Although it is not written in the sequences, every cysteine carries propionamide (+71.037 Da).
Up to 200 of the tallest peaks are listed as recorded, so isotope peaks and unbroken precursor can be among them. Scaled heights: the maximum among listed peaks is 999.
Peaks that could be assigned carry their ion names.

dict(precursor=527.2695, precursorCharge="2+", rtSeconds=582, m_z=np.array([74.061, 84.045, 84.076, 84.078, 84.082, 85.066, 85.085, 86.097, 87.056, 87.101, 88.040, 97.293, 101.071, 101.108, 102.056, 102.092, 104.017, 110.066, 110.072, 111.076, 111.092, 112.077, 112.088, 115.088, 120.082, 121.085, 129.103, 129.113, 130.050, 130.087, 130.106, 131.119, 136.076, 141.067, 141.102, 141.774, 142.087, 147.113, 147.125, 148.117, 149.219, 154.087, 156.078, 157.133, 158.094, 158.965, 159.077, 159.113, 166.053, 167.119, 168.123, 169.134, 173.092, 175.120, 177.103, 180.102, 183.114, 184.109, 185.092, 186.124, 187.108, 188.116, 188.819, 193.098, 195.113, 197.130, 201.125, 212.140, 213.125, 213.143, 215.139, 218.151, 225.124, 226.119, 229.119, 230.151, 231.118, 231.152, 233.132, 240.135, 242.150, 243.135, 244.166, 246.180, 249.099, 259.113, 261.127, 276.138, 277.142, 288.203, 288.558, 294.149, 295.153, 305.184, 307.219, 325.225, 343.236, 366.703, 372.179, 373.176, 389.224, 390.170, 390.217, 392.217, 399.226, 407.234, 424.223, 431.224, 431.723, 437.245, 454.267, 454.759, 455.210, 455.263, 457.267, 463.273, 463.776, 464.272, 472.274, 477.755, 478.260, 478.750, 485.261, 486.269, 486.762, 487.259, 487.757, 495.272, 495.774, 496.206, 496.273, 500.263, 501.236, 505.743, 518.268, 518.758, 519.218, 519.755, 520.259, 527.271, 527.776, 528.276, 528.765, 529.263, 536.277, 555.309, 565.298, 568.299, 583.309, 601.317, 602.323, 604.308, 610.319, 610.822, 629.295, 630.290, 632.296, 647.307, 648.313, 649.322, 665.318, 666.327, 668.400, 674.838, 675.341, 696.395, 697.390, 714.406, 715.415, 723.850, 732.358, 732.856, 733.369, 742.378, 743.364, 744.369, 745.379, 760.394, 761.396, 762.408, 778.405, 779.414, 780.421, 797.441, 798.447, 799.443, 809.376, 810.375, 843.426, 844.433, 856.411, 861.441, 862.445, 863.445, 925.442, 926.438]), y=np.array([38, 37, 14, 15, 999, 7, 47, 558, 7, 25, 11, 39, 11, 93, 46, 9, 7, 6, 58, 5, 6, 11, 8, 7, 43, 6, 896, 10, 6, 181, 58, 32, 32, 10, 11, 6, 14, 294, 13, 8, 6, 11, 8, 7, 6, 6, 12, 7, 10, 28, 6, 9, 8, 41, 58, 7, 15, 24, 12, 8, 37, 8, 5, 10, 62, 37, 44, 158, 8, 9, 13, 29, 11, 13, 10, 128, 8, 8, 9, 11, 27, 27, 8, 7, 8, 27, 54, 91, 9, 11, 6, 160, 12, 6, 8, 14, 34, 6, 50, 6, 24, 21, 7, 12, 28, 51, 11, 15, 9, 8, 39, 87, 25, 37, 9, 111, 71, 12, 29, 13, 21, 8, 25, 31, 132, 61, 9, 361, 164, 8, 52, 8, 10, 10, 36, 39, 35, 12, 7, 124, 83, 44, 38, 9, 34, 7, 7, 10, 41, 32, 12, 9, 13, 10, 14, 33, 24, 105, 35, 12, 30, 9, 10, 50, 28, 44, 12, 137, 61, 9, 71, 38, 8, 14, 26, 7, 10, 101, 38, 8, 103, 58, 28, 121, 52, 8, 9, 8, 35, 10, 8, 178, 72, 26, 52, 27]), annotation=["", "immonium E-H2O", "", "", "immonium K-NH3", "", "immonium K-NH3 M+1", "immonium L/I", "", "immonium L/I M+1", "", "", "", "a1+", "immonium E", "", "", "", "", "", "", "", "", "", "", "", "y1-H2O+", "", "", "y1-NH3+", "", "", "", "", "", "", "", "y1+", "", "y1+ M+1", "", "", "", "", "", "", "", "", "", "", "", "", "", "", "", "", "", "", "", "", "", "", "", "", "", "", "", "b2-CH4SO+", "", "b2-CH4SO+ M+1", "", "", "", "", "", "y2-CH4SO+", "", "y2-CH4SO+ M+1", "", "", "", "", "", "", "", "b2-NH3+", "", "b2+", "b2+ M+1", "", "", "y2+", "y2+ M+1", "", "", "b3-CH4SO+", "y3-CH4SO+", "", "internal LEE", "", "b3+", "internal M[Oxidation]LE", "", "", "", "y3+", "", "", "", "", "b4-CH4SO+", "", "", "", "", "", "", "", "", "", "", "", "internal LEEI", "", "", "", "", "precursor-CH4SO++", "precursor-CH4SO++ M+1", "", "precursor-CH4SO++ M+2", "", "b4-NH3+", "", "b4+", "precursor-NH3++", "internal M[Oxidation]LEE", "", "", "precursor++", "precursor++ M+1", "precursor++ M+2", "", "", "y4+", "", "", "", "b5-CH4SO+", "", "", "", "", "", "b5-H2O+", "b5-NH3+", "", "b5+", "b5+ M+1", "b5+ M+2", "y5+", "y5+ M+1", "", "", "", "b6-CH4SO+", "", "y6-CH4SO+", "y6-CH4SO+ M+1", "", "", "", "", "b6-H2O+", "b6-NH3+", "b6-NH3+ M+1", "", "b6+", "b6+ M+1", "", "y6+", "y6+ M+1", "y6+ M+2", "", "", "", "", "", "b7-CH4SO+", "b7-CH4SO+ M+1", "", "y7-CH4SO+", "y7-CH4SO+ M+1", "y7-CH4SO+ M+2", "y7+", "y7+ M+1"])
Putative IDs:
- KM[Oxidation]LEEIM[Oxidation]K (very high)
Mods: oxidation on M2 and oxidation on M7; Precursor error: -0.1 ppm; Intensity explained: 70%; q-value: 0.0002; Protein: Fibrinogen gamma chain (FGG, P02679); Position in protein: 114-121; Stretches of unproven order: none

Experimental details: The sample comes from Homo sapiens. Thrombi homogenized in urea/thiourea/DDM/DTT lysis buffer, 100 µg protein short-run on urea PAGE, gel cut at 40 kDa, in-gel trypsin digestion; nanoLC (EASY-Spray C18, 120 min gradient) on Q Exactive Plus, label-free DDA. Sample details: material: cerebral thrombus; clinical group: acute ischemic stroke with large vessel occlusion; treatment: mechanical thrombectomy; extract: gel portion 130-40 kDa, in-gel tryptic digest. The digest was prepared with trypsin. Precursors were fragmented using HCD.